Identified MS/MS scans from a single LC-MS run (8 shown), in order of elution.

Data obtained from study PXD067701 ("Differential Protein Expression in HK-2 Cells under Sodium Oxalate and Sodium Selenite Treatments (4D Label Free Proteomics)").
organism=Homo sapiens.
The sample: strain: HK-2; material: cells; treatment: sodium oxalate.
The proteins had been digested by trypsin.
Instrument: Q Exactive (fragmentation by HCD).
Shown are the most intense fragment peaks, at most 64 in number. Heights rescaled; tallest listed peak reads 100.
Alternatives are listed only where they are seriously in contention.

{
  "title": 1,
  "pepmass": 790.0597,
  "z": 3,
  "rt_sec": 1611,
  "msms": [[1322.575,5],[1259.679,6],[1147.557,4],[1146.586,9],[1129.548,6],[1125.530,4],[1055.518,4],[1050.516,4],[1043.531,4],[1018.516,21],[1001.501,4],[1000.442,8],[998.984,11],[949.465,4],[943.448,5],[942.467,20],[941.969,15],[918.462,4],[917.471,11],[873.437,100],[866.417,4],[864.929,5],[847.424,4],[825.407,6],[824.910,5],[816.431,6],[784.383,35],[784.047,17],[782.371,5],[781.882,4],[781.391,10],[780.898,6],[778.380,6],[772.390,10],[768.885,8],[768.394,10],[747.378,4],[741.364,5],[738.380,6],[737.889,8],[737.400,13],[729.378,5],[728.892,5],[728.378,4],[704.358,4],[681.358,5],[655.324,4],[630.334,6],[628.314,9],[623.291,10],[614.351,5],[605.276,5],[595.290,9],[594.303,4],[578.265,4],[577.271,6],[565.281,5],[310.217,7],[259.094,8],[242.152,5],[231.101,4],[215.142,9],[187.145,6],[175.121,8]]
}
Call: EELNHPLGRPENC[Carbamidomethyl]GQIYWR (90%)
Calculated mass: 2367.1178 Da
Taxon: Homo sapiens
Precursor neutral mass: 2367.157 Da
Order not shown by the fragments: L7-Q15, I16-W18
Marked peaks: 873.44: y14++, 784.38: parent-NH3+++, 942.47: y15++ M+1, 784.05: parent-H2O+++, 941.97: y15++, 998.98: y16++, 623.29: b5, 595.29: a5, 628.31: b11-NH3++, 175.12: y1, 259.09: b2, 825.41: y13++ M+1, 824.91: y13++, 605.28: b5-H2O, 242.15: int(QI), 864.93: y14-NH3++, 1055.52: y17++, 866.42: b15++, 231.10: a2

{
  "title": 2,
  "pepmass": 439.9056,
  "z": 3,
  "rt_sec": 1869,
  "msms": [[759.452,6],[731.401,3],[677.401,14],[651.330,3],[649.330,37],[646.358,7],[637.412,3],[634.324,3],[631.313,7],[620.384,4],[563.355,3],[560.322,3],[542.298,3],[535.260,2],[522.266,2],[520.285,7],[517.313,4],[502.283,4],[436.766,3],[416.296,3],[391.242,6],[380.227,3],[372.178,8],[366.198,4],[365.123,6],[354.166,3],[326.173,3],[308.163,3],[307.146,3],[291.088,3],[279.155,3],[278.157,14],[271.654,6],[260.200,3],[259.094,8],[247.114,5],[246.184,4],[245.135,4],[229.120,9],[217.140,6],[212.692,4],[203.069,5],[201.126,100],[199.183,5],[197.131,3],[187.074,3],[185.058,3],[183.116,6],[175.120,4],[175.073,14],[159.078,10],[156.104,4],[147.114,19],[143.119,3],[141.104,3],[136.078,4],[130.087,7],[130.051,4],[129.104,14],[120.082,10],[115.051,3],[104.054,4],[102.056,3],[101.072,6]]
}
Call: DAQMLIEDVKR (90%)
Calculated mass: 1316.6758 Da
Taxon: Homo sapiens
Precursor neutral mass: 1316.695 Da
Order not shown by the fragments: D1-A2, D8-K10
Marked peaks: 159.08: a2, 646.36: y5, 759.45: y6, 101.07: Imm-Q, 175.12: y1, 104.05: Imm-M, 517.31: y4, 502.28: y8++, 187.07: b2, 102.06: Imm-E, 436.77: y7++, 380.23: y6++

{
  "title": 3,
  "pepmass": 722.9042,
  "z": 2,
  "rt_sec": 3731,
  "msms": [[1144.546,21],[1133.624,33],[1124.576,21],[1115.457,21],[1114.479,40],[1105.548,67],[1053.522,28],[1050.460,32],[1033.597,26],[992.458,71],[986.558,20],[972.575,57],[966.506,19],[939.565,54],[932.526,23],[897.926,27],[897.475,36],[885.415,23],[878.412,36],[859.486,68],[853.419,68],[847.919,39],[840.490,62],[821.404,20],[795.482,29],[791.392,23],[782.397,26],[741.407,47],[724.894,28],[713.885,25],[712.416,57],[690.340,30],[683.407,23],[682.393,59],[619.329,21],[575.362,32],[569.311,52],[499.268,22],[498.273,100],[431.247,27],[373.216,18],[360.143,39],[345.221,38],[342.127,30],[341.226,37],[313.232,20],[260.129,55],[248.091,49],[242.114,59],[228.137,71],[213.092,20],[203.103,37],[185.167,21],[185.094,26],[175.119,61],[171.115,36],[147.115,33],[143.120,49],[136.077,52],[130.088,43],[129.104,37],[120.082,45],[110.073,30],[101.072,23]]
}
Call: ETEILFHSSLLR (99%)
Calculated mass: 1443.7722 Da
Taxon: Homo sapiens
Precursor neutral mass: 1443.794 Da
Order not shown by the fragments: E1-E3, S8-L11
Marked peaks: 859.49: y7, 175.12: y1, 972.58: y8, 712.42: y6, 120.08: Imm-F, 360.14: b3, 203.10: a2, 575.36: y5, 110.07: Imm-H, 342.13: b3-H2O, 713.89: parent-H2O++, 213.09: b2-H2O

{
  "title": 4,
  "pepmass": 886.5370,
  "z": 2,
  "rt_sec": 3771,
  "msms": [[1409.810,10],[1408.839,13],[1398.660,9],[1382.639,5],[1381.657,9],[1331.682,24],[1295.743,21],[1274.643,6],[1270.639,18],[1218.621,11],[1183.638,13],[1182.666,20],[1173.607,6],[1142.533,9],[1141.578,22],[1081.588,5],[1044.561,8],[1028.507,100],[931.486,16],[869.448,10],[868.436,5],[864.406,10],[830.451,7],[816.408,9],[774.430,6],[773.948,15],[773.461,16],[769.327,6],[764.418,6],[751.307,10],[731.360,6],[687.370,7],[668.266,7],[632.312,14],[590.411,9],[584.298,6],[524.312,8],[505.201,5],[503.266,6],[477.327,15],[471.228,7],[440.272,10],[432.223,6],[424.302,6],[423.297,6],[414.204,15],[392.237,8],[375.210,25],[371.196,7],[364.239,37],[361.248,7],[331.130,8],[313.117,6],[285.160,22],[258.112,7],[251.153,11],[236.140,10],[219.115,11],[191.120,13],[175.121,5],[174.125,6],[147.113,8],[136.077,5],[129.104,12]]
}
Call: ILHLLTQEALSIHGVK (90%)
Calculated mass: 1771.0356 Da
Taxon: Homo sapiens
Precursor neutral mass: 1771.059 Da
Order not shown by the fragments: T6-I12, H13-V15
Marked peaks: 364.24: b3, 1295.74: y12, 1182.67: y11, 773.46: y14++, 477.33: b4, 1408.84: y13, 129.10: y1-H2O, 440.27: y4, 590.41: b5, 147.11: y1

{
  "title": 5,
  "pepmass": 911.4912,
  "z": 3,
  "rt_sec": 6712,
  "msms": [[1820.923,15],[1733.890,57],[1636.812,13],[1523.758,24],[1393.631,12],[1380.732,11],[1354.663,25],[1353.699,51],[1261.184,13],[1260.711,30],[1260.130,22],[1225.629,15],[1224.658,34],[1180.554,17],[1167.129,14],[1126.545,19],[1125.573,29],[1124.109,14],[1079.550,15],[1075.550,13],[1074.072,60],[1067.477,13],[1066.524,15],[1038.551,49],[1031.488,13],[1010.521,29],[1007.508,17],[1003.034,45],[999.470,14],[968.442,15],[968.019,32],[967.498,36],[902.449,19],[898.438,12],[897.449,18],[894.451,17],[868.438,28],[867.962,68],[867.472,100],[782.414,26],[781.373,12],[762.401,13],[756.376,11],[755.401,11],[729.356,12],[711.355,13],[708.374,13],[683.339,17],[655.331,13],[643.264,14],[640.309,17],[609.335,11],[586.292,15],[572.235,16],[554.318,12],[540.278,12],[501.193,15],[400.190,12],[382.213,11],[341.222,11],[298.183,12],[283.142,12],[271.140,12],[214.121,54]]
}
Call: NVGESVAAALSPLGIEVDIDVEHGGKR (99%)
Calculated mass: 2731.4141 Da
Taxon: Homo sapiens
Precursor neutral mass: 2731.452 Da
Order not shown by the fragments: N1-V2, S5-V6, A9-L10, P12-L13, G14-I15, E16-V17, V21-E22, H23-R27
Marked peaks: 867.47: y16++, 1074.07: y21++, 1733.89: y16, 214.12: b2, 1353.70: y12, 1038.55: y20++, 1003.03: y19++, 1010.52: y9, 1125.57: y10, 782.41: y7, 1523.76: y14, 902.45: y17-NH3++, 897.45: y8, 894.45: b10-H2O, 1820.92: y17, 586.29: b6, 1079.55: b12-NH3, 1167.13: y23++, 762.40: y14++, 781.37: b9-H2O, 554.32: y5, 271.14: b3, 400.19: b4

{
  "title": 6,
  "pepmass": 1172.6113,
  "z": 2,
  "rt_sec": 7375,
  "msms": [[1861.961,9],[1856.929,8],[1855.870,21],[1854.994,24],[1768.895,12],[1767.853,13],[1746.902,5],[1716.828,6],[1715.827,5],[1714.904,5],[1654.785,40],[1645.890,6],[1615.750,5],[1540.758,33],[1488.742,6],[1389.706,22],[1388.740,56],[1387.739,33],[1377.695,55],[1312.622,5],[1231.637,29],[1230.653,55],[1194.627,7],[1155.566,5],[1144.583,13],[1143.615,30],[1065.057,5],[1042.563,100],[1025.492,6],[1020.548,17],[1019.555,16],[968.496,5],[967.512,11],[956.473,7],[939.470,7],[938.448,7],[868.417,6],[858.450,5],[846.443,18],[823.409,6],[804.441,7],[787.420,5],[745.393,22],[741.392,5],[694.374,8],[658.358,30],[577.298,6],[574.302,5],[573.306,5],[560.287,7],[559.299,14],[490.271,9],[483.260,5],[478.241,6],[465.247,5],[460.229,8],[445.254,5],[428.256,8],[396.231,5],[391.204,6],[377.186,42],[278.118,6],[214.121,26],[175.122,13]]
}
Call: LNGVLMEVEEREVLQDSLDR (90%)
Calculated mass: 2343.1740 Da
Precursor neutral mass: 2343.208 Da
Order not shown by the fragments: L1-M6, E7-V8, R11-V13, L14-D16, S17-D19
Marked peaks: 1230.65: y10, 846.44: y7, 175.12: y1, 967.51: b9-H2O, 490.27: y4, 1488.74: y12, 1716.83: y14, 968.50: b9-NH3, 741.39: b13-NH3++

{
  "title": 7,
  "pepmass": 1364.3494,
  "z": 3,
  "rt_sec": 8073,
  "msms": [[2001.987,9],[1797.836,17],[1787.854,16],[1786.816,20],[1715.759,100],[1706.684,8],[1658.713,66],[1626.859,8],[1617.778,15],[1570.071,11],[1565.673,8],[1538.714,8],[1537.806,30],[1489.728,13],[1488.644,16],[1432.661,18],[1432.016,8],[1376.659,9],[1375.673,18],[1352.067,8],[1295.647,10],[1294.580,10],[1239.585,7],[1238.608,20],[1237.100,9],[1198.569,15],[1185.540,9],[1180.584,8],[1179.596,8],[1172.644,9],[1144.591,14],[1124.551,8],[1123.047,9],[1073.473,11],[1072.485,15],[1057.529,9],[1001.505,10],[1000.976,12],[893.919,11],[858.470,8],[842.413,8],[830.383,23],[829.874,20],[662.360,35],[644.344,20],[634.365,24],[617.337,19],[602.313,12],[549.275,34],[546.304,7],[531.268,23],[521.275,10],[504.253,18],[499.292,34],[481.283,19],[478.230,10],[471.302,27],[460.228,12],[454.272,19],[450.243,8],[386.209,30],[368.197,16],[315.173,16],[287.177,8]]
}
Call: ALSGGLYPVSAVLC[Carbamidomethyl]DDDIMLTIKPGEHGSTYGGNPLGC[Carbamidomethyl]R (90%)
Calculated mass: 4089.9598 Da
Taxon: Homo sapiens
Precursor neutral mass: 4090.026 Da
Order not shown by the fragments: A1-G5, P8-V9, S10-D16, T21-I22, P24-Y31, G32-N34, P35-R39
Marked peaks: 1658.71: y16, 662.36: b7, 499.29: b6, 386.21: b5, 830.38: y8, 644.34: b7-H2O, 829.87: y16++, 1786.82: y17, 481.28: b6-H2O, 1787.85: y33-H2O++, 368.20: b5-H2O, 602.31: y5, 1000.98: y19++, 893.92: y17++, 1057.53: y20++, 1123.05: y21++, 1237.10: y23++, 2001.99: y38-NH3++, 858.47: b9, 1179.60: y22++

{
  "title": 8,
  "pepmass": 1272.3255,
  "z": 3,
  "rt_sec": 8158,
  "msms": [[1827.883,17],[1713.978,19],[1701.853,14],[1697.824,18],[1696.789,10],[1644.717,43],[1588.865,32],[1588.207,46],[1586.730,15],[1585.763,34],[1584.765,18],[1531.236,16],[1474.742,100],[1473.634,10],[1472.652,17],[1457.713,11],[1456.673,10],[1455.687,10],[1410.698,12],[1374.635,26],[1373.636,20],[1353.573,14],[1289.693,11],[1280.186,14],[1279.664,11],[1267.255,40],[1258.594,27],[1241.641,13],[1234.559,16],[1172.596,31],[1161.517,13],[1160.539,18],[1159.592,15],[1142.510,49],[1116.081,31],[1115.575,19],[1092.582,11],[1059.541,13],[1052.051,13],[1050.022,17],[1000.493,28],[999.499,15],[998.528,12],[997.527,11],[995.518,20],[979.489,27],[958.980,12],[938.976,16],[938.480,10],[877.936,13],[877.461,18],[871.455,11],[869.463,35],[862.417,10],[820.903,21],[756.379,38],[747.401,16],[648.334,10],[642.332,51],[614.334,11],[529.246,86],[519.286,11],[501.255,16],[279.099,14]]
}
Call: DYIHINIGALELSANHNILQIVDVC[Carbamidomethyl]HDVEKDEK (90%)
Calculated mass: 3813.8996 Da
Taxon: Homo sapiens
Precursor neutral mass: 3813.955 Da
Order not shown by the fragments: D1-Y2, I3-H4, G8-A9, L10-N17, I18-Q20, V24-C25, K30-K33
Marked peaks: 529.25: b4, 642.33: b5, 1142.51: y9-NH3, 756.38: b6, 869.46: b7, 1585.76: y13, 1116.08: b20++ M+1, 1258.59: y10, 979.49: b9-H2O, 1374.64: y11 M+1, 1373.64: y11, 1115.58: b20++, 1472.65: y12, 938.98: b17++ M+1, 501.26: a4, 747.40: y6, 999.50: y8, 279.10: b2, 998.53: b9 M+1, 1092.58: b10-H2O, 519.29: y4, 997.53: b9, 614.33: a5, 1279.66: y22-H2O++, 938.48: b17++, 648.33: y5, 1455.69: y12-NH3, 862.42: y7, 1696.79: y14-NH3